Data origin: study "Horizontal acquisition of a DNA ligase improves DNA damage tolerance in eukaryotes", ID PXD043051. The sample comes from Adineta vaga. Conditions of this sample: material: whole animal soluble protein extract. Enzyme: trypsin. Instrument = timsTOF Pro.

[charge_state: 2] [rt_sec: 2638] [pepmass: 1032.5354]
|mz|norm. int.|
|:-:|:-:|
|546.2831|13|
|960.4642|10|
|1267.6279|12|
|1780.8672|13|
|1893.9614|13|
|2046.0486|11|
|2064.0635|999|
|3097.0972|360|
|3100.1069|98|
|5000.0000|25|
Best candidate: AVLIGDEVHVAGNKDQWGR [probable]
Molecular formula: C90H142N28O28 | Calculated mass: 2063.0548 Da | Error: +0.7 ppm | Intensity explained: 68% | Bond coverage: 5 of 18 | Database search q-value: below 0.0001 | Order not fixed by the main ion series: A1-V2, I4-V8, H9-A11, G12-D15, Q16-R19
Marked peaks:
  546.2831 y4
  960.4642 y8
  1267.6279 y11
  1780.8672 y16
  1893.9614 y17
  2064.0635 prec